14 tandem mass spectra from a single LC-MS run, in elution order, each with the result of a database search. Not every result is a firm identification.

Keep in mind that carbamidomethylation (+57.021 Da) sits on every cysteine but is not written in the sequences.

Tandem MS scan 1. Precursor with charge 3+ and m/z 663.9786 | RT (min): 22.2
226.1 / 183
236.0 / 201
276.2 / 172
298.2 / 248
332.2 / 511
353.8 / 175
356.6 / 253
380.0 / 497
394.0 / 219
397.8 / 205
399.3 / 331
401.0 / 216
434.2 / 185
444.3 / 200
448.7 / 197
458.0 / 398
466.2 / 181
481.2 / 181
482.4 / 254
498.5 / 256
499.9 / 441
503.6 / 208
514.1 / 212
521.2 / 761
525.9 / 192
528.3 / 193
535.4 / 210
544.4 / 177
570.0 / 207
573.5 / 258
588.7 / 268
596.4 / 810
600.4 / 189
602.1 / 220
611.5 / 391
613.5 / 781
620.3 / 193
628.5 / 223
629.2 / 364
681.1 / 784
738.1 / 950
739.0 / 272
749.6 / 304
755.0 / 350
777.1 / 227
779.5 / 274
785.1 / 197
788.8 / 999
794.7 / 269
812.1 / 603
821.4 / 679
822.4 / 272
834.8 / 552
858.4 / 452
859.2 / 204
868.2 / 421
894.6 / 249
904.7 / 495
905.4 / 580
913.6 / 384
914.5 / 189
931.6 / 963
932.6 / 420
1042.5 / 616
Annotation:
y3 +GQK: 332.2
y8: 834.8
y14^2+: 738.1
y15^2+ +T: 788.8
y5-NH3: 544.4
b6-H2O: 498.5
b12-H2O^2+: 570.0
b7-H2O or b13-H2O^2+: 613.5
y9 or b10: 931.6
Match: QGAGTTN[+0.9840]GKDKPSGENDGQK
How sure: 35%
Next best: QGAGTTNGKDKPSGEN[+0.9840]DGQK, probability 5%; something unlisted, probability 60%
The site of the modification is ambiguous.

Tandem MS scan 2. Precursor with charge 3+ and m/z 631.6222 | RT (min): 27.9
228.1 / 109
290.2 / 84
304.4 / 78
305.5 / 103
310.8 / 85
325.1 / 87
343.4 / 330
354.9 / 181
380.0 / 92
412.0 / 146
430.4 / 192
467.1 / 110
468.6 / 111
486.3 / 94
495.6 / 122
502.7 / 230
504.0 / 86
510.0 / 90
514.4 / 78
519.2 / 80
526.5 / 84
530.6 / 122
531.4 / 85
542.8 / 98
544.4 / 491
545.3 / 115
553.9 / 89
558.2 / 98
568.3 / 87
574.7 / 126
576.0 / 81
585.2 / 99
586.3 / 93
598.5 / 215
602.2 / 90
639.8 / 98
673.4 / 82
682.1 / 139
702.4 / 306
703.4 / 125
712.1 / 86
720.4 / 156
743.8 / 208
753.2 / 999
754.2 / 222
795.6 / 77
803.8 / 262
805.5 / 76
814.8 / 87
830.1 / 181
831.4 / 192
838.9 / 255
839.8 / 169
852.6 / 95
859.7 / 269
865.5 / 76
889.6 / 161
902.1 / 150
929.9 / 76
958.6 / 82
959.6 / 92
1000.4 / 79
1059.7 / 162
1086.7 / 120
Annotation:
y2 +DR: 290.2
y6: 805.5
y9^2+ +TDE: 576.0
y10^2+ +K: 639.8
y12^2+ +PE: 753.2
y14^2+ +AT: 838.9
b9: 958.6
b10^2+ +E: 544.4
b12^2+ +EE: 673.4
b15^2+ +KED: 859.7
Match: TNATPEKTDEEEKEDR with an M+1 precursor
How sure: 50%
Next best: TN[+0.9840]ATPEKTDEEEKEDR, probability 35%; something unlisted, probability 15%
Deamidation and a 13C precursor both add about 1 Da.
Protein match: ATP-dependent RNA helicase DDX19A (DDX19A, Q3ZBV2)

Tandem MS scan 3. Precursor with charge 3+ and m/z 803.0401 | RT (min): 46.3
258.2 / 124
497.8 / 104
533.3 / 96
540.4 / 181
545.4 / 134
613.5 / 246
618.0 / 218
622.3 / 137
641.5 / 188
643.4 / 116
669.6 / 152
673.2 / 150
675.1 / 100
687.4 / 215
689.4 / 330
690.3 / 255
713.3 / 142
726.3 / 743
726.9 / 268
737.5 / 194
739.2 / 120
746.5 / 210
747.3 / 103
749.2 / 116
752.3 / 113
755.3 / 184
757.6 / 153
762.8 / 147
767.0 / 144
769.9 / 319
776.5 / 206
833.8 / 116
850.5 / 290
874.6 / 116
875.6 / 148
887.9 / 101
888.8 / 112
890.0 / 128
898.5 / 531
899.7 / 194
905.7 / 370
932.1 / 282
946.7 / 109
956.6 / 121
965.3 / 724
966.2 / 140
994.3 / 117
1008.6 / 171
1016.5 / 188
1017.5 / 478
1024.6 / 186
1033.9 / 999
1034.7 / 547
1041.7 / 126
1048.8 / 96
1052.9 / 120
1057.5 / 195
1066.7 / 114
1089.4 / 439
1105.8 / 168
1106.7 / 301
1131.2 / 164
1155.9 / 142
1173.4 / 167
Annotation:
y5: 545.4
y7 +GS: 689.4
y8 +S: 776.5
y13^2+: 675.1
y14^2+ +C: 755.3
y17^2+ +YQE: 965.3
y18^2+ +H: 1033.9
y20^3+ +LQ: 769.9
b5: 641.5
b7 +QE: 898.5
b15^2+: 887.9
b19^2+: 1066.7
y2-NH3: 258.2
b14-H2O^2+: 850.5
b19-H2O^2+: 1057.5
a5: 613.5
b7 M+1: 899.7
Match: VLQHYQECDKAEESGSGNVQK with an M+1 precursor
How sure: 20%
Next best: VLQHYQ[+0.9840]ECDKAEESGSGNVQK, probability 10%; something unlisted, probability 70%
Deamidation and a 13C precursor both add about 1 Da.

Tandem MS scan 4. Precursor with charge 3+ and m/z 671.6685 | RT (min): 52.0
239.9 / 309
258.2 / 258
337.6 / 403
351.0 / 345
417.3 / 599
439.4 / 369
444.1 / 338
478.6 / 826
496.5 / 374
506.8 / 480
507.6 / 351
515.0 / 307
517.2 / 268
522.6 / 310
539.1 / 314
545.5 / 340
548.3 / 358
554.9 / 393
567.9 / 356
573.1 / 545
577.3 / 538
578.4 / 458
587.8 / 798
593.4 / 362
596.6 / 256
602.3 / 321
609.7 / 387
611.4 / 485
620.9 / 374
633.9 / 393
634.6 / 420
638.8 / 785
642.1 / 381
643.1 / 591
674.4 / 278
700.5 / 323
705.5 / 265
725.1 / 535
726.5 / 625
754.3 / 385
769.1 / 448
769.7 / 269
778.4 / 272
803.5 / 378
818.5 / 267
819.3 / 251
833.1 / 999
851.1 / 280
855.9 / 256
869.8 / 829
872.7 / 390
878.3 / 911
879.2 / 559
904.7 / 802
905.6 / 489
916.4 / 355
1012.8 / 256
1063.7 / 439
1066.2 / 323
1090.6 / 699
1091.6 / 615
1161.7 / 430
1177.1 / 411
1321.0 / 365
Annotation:
y4: 478.6
y5 +V: 577.3
y6 +P: 674.4
y7 +E: 803.5
y8 +T: 904.7
y9^2+ +E: 517.2
y10 +G: 1090.6
y11 +A: 1161.7
y16^2+: 878.3
b2 +EK: 258.2
b10^2+: 554.9
y15-H2O^2+: 818.5
b11-H2O^2+: 596.6
y8 M+1: 905.6
y10 M+1: 1091.6
Match: EKTVQQHAGETEPVATMR with an M+1 precursor
How sure: 70%
Next best: EKTVQ[+0.9840]QHAGETEPVATMR, probability 15%; EKTVQQ[+0.9840]HAGETEPVATMR, probability 15%
Deamidation and a 13C precursor both add about 1 Da.
Protein match: Hydroxyacylglutathione hydrolase, mitochondrial (HAGH, Q3B7M2)

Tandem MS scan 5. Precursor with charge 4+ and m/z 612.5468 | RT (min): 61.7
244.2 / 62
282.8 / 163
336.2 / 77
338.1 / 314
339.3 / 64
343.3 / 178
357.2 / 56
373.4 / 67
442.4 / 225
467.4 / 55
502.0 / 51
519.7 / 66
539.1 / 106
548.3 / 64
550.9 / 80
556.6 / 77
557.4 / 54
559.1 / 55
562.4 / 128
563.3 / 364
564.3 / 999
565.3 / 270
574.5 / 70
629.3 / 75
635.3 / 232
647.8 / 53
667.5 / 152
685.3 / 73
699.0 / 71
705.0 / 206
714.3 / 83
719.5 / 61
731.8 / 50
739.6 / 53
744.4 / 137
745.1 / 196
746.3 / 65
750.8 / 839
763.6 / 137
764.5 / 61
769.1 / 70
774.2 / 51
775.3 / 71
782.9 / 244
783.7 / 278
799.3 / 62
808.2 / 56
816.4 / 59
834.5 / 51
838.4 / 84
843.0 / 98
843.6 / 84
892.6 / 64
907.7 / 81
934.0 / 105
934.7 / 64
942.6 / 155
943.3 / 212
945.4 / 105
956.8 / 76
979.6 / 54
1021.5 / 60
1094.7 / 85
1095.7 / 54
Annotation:
y2 +YR: 338.1
y3 +E: 467.4
y4 +P: 564.3
y4^2+: 282.8
y5 +A: 635.3
y6 +Q: 763.6
y7 +E: 892.6
y8 +E: 1021.5
y13^2+: 782.9
y18^3+: 750.8
y19^3+ +V: 783.7
b3 +VVH: 336.2
b7^2+: 442.4
b12^2+: 714.3
b14^2+ +EE: 843.0
b14^3+: 562.4
b16^2+ +QA: 942.6
b12-H2O^2+ or y17^3+: 705.0
y4 M+1: 565.3
y6 M+1: 764.5
Match: VVHLYRN[+0.9840]GKDQDEEQAPEYR
How sure: 80%
Next best: VVHLYR[+0.9840]NGKDQDEEQAPEYR, probability 10%
The site of the modification is ambiguous.
Protein match: Myelin-oligodendrocyte glycoprotein (MOG, P55803)

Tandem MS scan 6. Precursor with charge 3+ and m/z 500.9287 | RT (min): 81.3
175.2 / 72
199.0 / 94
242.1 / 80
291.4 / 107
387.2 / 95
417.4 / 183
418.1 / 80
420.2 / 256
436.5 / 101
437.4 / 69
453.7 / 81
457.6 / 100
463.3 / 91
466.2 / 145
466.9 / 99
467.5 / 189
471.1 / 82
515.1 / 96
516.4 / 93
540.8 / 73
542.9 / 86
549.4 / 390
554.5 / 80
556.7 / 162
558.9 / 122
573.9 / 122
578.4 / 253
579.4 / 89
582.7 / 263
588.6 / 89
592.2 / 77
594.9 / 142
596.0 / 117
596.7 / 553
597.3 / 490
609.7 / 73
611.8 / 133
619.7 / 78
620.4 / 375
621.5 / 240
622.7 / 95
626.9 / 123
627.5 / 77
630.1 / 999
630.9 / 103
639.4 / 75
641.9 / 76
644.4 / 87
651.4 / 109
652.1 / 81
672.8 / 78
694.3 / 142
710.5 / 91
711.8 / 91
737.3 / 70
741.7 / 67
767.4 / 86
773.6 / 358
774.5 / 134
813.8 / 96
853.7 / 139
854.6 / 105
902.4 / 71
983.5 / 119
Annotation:
y1 +R: 175.2
y3 +MN: 420.2
y4 +E: 549.4
y5 +A: 620.4
y6 +F: 767.4
y8 +ES: 983.5
y9^2+ +K: 556.7
y10^2+ +F: 630.1
y11^2+ +K: 694.3
y11^3+: 463.3
b9^2+: 540.8
b8-H2O^2+: 467.5
b10-H2O^2+: 597.3
Match: LKFKESFAEMNR with an M+1 precursor
How sure: 99%
Protein match: Cytochrome c oxidase subunit 4 isoform 1, mitochondrial (COX4I1, P00423)

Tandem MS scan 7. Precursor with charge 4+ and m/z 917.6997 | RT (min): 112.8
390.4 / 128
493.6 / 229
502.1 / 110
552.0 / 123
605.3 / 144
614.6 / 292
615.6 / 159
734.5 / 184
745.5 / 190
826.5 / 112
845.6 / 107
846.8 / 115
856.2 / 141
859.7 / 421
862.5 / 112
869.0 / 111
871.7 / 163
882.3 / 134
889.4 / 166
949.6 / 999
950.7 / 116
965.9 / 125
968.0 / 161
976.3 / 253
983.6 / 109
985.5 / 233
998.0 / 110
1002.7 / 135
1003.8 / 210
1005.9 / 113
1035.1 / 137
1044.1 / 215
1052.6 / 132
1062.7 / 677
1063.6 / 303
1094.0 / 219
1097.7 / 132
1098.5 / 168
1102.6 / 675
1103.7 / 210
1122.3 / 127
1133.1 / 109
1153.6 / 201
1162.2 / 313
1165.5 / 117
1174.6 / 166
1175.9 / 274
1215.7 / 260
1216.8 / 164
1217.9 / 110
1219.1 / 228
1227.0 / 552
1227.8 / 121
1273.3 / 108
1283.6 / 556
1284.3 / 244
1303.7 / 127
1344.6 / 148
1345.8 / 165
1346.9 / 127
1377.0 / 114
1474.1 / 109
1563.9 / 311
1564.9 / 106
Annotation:
y5: 605.3
y6 +E: 734.5
y7 +Q: 862.5
y8 +S: 949.6
y9 +I: 1062.7
y10 +L: 1175.9
y18^2+: 1098.5
y20^2+ +EE: 1227.0
y21^2+ +I: 1283.6
y22^3+ +V: 889.4
y23^2+ +S: 1377.0
b6: 745.5
b10: 1102.6
b10^2+: 552.0
b11 +I: 1215.7
b12 +E: 1344.6
b18^2+: 1052.6
b22^2+: 1303.7
y7-NH3: 845.6
b9-H2O: 985.5
y8 M+1: 950.7
y9 M+1: 1063.6
b10 M+1: 1103.7
b11 M+1: 1216.8
Match: NRDVEMGNSVIEENEMKKPYQ[+0.9840]LISQESEIEK
How sure: 50%
Next best: NRDVEMGNSVIEENEMKKPYQLISQESEIEK with an M+1 precursor, probability 35%; NRDVEMGNSVIEEN[+0.9840]EMKKPYQLISQESEIEK, probability 10%
Protein match: Excitatory amino acid transporter 1 (SLC1A3, P46411)

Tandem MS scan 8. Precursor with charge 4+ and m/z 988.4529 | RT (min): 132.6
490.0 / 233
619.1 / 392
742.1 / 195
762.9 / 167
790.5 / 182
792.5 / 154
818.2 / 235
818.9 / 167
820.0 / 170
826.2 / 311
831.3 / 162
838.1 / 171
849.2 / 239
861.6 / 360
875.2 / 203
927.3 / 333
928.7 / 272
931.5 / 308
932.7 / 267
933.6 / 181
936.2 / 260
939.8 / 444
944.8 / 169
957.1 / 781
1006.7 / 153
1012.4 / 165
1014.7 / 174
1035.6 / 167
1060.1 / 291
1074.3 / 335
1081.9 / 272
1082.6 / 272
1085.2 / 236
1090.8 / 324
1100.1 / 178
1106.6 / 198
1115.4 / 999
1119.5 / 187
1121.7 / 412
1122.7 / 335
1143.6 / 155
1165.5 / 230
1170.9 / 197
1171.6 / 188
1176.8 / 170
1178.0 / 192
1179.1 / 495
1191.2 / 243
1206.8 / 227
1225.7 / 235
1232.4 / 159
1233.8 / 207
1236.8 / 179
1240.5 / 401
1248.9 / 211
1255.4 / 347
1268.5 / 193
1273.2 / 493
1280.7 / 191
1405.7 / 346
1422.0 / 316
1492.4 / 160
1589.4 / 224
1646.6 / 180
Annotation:
y8: 1012.4
y10^2+ +PQ: 619.1
y16^2+: 927.3
y22^2+: 1273.2
y25^3+ +PLL: 957.1
y28^3+ +QQQ: 1085.2
y30^3+ +MQ: 1171.6
b12: 1405.7
y6 or b7: 826.2
y19^2+ or b19^2+: 1115.4
Match: GSMYMQQQQPLLSTQDFNMAADIDPQN[+0.9840]ADVYHHR
How sure: 10%
Next best: GSMYMQQQQPLLSTQDFNMAADIDPQNADVYHHR with an M+1 precursor, probability 10%; GSMYMQQQQPLLSTQDFN[+0.9840]MAADIDPQNADVYHHR, probability 10%; something unlisted, probability 70%

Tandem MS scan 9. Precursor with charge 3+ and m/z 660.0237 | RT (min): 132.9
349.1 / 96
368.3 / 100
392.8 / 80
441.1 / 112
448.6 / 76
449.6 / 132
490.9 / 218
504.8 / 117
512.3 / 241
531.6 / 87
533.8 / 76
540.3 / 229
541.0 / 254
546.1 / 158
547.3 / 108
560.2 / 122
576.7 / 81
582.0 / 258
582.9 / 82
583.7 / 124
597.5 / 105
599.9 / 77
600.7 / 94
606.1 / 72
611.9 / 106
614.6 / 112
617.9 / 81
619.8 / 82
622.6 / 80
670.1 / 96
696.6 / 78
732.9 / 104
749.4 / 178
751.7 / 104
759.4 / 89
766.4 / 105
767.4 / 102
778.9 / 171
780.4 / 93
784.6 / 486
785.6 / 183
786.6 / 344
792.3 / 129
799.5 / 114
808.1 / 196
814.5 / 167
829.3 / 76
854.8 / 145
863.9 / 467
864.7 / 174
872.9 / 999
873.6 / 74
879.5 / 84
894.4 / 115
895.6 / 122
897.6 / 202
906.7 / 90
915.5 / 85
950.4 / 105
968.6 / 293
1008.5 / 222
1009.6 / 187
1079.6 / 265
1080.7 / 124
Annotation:
y3 +TTK: 349.1
y4 +Y: 512.3
y7 +NSA: 784.6
y8 +I: 897.6
y9 +A: 968.6
y14^2+: 751.7
y15^2+ +L: 808.1
y16^2+ +E: 872.9
b8: 895.6
b8^2+: 448.6
b9 +I: 1008.5
b9^2+: 504.8
b10 +A: 1079.6
b10^2+: 540.3
b14^2+: 732.9
b15^2+ +Y: 814.5
b17^2+ +TT: 915.5
y7-H2O: 766.4
y7 M+1: 785.6
b10 M+1: 1080.7
Match: TMELLVHAIAINSAYTTK with an M+2 precursor
How sure: 99%
Protein match: Calcium-transporting ATPase (ATP2B2, A0AAA9TEJ1)

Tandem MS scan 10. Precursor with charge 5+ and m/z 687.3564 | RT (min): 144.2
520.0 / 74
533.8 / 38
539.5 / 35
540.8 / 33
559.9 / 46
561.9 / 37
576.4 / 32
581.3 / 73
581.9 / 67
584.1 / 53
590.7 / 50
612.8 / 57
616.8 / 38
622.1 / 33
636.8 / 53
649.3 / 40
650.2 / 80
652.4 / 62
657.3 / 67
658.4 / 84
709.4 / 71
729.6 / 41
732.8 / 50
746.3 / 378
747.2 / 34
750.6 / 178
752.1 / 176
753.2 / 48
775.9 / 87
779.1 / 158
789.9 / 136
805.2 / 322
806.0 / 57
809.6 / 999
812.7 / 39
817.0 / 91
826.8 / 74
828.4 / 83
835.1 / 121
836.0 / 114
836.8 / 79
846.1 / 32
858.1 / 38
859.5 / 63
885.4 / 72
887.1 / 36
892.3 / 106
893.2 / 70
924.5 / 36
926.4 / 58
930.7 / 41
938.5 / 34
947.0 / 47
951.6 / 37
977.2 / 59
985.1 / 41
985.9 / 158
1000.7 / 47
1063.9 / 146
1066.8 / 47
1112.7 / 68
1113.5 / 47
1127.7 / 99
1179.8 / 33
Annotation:
y13^2+: 835.1
y14^2+ +L: 892.3
b6: 650.2
b7 or y12^2+: 779.1
Match: VVVRPVEDGDIQGVWLLTEVDHWNNEKER with an M+1 precursor
How sure: 45%
Next best: VVVRPVEDGDIQGVWLLTEVDHWN[+0.9840]NEKER, probability 25%; VVVRPVEDGDIQGVWLLTEVDHWNN[+0.9840]EKER, probability 20%; something unlisted, probability 10%
Deamidation and a 13C precursor both add about 1 Da.
Protein match: Tumor protein p63-regulated gene 1-like protein (TPRG1L, Q32LJ4)

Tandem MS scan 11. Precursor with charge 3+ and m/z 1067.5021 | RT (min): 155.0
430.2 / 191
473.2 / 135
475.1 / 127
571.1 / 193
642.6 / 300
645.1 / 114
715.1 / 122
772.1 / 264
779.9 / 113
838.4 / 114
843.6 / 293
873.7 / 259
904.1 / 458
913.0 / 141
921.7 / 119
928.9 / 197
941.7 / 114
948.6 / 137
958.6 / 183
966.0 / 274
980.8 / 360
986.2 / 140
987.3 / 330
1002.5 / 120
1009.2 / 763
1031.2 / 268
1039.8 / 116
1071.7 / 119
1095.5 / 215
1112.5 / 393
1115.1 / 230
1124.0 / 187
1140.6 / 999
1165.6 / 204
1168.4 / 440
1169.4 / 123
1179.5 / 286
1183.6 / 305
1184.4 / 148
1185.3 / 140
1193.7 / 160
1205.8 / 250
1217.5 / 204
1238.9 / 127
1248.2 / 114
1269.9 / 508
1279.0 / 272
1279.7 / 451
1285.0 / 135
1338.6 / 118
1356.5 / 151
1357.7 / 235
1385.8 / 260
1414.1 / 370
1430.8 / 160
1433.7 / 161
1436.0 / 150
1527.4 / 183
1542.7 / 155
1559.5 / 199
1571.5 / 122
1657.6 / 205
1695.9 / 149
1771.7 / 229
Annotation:
y7: 843.6
y10 +PSL: 1140.6
y10^2+: 571.1
y11 +E: 1269.9
y13^2+ +LC: 772.1
y17^2+: 1009.2
y26^2+: 1527.4
b13: 1559.5
b15 +VL: 1771.7
b17^2+ +CE: 1031.2
b20^2+ +PSL: 1179.5
b23^2+ +QDL: 1357.7
b24^2+ +I: 1414.1
b9-H2O: 1095.5
y13 or b13-NH3: 1542.7
Match: FMN[+0.9840]CGQTCIAPDYVLCEPSLQDLIVQK
How sure: 30%
Next best: FMNCGQ[+0.9840]TCIAPDYVLCEPSLQDLIVQK, probability 20%; something unlisted, probability 50%
The site of the modification is ambiguous.

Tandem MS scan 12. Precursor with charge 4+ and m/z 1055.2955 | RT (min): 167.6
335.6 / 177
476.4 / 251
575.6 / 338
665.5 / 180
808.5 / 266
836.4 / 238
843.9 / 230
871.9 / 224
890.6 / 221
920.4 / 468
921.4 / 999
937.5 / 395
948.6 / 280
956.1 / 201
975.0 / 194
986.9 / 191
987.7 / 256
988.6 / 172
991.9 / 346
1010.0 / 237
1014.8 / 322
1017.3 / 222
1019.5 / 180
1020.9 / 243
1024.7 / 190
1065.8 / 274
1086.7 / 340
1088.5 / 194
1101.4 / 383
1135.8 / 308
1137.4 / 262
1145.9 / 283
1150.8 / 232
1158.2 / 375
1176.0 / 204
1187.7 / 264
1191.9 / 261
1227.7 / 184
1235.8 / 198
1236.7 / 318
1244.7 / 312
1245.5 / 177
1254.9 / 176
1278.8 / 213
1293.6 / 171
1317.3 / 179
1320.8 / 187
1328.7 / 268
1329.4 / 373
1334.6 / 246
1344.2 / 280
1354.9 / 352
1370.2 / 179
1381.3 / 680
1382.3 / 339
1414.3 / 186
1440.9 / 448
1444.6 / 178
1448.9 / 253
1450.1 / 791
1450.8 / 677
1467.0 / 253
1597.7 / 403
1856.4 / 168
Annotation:
y7: 836.4
y8 +T: 937.5
y27^2+: 1448.9
b21^2+: 1101.4
b22^2+ +I: 1158.2
b25^2+ +DVQ: 1329.4
b27^2+ +LG: 1414.3
b28^2+ +A: 1450.1
b31^2+ +PVV: 1597.7
y8-NH3: 920.4
b28-H2O^2+: 1440.9
Match: EVTPISSSRPLGPDFMSSSLLIDVQLGAPVVSTEQEMSGR with an M+1 precursor
How sure: 85%
Next best: something unlisted, probability 15%
Protein match: Synaptopodin (SYNPO, E1BA93)

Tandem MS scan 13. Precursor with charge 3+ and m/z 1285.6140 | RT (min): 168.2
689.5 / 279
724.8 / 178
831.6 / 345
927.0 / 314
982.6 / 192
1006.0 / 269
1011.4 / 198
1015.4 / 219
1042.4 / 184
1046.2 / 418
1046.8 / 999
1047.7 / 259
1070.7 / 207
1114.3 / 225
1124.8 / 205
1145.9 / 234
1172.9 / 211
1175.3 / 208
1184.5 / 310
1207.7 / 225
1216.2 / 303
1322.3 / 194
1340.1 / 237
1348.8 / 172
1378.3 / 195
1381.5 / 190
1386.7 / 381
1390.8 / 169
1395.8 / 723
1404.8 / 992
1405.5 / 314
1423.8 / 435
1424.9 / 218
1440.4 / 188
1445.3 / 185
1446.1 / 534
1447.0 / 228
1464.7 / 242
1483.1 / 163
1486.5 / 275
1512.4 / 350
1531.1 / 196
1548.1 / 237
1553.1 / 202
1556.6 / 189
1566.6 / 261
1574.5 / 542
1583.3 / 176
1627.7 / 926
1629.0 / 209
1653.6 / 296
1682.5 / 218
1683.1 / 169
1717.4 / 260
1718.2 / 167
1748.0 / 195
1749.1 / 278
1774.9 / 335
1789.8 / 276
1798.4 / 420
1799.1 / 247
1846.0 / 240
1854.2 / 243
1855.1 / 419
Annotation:
y7: 689.5
y9 +AA: 831.6
y11 +SQ: 1046.8
y14 +YTI: 1423.8
y16 +GF: 1627.7
y17 +F: 1774.9
y33^2+: 1717.4
b25^2+: 1348.8
b34^2+: 1749.1
b35^2+ +V: 1798.4
b36^2+ +I: 1855.1
b23-H2O^2+: 1207.7
b33-H2O^2+: 1682.5
b36-H2O^2+: 1846.0
y11 M+1: 1047.7
y14 M+1: 1424.9
Match: GVHQPFDVSAFN[+0.9840]ASYSDSGLFGFYTISQAASAGDVIK
How sure: 45%
Next best: GVHQPFDVSAFNASYSDSGLFGFYTISQAASAGDVIK with an M+1 precursor, probability 20%; GVHQ[+0.9840]PFDVSAFNASYSDSGLFGFYTISQAASAGDVIK, probability 15%; something unlisted, probability 20%

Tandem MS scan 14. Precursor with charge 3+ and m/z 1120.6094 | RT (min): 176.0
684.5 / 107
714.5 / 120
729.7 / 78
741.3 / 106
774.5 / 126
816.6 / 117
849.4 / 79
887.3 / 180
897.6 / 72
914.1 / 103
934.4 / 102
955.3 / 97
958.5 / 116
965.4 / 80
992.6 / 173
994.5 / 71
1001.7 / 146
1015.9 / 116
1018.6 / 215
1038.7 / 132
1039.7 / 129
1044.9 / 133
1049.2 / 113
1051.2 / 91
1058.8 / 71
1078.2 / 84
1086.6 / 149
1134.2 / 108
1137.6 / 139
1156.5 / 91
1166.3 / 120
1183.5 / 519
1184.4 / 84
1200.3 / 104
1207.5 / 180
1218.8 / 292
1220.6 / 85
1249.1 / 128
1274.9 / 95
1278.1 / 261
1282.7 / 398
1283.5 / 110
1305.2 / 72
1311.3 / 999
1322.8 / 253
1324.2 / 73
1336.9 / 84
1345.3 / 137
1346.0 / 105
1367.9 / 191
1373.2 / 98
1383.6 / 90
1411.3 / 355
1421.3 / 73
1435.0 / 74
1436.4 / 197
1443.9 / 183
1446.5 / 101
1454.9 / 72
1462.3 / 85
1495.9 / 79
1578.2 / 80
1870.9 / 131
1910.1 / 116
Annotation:
y18: 1910.1
y23^2+: 1183.5
y24^2+ +A: 1218.8
y26^2+ +GA: 1282.7
y27^2+ +G: 1311.3
y28^2+ +I: 1367.9
y29^2+ +S: 1411.3
b11: 994.5
y7-NH3: 774.5
y10-H2O: 1058.8
b22-H2O^2+: 1018.6
Match: TYATTSIGGAAGLVVSAYSVALKTPTSFLEGVAR with an M+1 precursor
How sure: 60%
Next best: something unlisted, probability 40%

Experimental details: Taxonomy: Bos taurus. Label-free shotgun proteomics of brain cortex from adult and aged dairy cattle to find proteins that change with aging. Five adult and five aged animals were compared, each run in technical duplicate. Conditions of this sample: material: brain cortex; health: healthy; treatment: adult (7-12 years). The digest was prepared with trypsin. Spectra were recorded on LTQ Orbitrap using CID fragmentation. MS2 resolution: low (0.5 m/z tolerance).